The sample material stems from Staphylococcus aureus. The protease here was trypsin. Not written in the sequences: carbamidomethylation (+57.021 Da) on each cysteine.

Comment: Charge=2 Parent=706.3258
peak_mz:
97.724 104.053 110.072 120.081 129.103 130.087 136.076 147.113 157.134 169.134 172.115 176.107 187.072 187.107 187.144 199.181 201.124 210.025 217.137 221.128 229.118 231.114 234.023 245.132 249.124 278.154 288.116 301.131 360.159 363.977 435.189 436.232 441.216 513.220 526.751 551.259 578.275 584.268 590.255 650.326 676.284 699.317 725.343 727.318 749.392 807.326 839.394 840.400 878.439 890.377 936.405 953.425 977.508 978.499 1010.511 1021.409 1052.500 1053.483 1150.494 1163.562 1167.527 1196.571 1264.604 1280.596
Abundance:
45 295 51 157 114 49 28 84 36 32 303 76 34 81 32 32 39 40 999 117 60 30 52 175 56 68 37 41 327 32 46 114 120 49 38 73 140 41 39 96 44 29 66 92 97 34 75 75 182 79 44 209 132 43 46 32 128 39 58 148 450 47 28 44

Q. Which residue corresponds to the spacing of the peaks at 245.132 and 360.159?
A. That is a gap of 115.027, so it matches aspartate (D) (residue mass 115.027).

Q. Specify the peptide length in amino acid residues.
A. Its length is 11 residues.

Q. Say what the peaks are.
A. 147.11 y1, 278.15 y2, 441.22 y3, 578.28 y4, 725.34 y5, 839.39 y6, 953.43 y7, 1052.50 y8, 526.75 y8²⁺, 1167.53 y9, 584.27 y9²⁺, 245.13 b2, 360.16 b3, 129.10 y1-H2O, 130.09 y1-NH3, 936.41 y7-NH3, 1150.49 y9-NH3, 217.14 a2, 201.12 internal ID-CO, 229.12 internal ID, 301.13 internal HY, 513.22 internal NNFH, 104.05 immonium M, 110.07 immonium H, 120.08 immonium F, 136.08 immonium Y, 840.40 y6+i

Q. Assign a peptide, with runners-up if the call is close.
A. MIDVNNFHYMK, probability 0.99

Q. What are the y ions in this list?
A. y1, y2, y3, y4, y5, y6, y7, y8 and y9.

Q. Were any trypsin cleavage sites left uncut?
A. Count: 0.

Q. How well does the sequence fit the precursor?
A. m/z calculated: 706.3285. Resulting error: -3.8 ppm.